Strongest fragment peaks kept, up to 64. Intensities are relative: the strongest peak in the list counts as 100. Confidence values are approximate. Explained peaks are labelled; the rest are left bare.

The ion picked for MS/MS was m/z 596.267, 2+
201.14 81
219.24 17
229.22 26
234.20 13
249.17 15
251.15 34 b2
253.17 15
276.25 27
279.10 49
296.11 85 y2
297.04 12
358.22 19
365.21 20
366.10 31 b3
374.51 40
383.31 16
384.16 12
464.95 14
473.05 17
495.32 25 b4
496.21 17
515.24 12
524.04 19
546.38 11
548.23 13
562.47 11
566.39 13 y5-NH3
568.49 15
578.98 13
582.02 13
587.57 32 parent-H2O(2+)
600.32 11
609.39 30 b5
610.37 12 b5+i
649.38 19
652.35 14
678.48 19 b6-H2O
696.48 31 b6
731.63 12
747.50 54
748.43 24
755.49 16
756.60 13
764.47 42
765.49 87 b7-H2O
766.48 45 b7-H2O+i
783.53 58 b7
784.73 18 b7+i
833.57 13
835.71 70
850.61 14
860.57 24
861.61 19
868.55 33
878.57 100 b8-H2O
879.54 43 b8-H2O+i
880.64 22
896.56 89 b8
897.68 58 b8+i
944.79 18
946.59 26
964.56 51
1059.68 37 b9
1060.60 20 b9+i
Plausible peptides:
1. IHDENSSLYN (confidence 99%)
Modifications: none | Precursor neutral mass: 1190.519 Da

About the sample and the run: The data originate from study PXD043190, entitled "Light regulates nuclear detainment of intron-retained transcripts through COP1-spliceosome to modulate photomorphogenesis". Biological source: Arabidopsis thaliana. Experimental condition: genotype: DCS4 overexpression (Flag tag); treatment: immunoprecipitation bait DCS4 (Flag tag). The peptides come from proteins digested with trypsin. These are HCD spectra acquired on Orbitrap Fusion. Fragments were measured at unit resolution, so match them within 0.5 m/z.